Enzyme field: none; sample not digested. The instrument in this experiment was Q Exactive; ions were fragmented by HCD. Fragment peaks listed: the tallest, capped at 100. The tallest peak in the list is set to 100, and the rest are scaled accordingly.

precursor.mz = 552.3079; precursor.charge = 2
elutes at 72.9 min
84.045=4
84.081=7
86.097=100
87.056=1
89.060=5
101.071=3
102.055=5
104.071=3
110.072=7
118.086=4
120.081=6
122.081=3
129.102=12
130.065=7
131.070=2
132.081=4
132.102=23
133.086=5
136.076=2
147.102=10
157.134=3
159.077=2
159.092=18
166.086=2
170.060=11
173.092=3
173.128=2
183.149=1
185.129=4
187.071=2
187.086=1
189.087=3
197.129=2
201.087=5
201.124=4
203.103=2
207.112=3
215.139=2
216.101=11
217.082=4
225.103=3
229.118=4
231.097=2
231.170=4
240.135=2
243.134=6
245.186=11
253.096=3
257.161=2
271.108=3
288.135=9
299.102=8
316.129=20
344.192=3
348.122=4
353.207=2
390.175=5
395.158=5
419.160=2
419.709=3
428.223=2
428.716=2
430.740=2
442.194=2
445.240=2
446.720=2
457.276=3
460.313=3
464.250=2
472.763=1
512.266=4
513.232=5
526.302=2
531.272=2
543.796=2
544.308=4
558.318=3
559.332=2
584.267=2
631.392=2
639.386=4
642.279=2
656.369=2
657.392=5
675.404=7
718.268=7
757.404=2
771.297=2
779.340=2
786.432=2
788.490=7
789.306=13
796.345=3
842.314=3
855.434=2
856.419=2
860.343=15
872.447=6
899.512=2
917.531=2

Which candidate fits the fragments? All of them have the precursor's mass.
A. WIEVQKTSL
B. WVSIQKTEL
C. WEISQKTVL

(C)
Matched ions (b and y): 3 for A, 2 for B and 7 for C.

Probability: 99%
Annotation: 86.097: immonium L/I, 132.102: y1, 316.129: b2, 159.092: immonium W, 288.135: a2, 84.081: immonium K-NH3, 788.490: y7, 675.404: y6, 657.392: y6-H2O, 102.055: immonium E, 231.170: y2, 84.045: immonium E-H2O, 101.071: immonium Q, 460.313: y4, 457.276: ISQK internal, 344.192: SQK internal, 917.531: y8, 856.419: b7-NH3, 428.716: b7-NH3++, 428.223: b7-H2O++, 445.240: SQKT internal, 899.512: y8-H2O, 855.434: b7-H2O, 543.796: p-NH3++